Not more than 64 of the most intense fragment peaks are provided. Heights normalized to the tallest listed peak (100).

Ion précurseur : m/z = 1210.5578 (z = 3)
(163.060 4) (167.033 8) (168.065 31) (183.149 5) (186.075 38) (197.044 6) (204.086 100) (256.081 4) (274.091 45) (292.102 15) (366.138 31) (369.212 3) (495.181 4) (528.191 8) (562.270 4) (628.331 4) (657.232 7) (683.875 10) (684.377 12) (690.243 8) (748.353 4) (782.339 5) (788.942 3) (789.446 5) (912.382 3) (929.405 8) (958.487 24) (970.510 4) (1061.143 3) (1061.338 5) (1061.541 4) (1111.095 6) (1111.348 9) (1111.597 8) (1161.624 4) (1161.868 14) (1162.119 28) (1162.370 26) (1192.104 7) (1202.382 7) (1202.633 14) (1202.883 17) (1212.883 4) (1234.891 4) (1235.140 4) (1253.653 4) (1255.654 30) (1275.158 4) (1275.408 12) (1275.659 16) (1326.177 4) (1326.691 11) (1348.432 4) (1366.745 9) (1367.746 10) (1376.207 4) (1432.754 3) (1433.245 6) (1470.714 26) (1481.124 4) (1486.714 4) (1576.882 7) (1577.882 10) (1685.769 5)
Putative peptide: no reliable match
Precursor neutral mass: 3628.652 Da

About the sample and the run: The digestion used trypsin. Fragment ions were generated by HCD.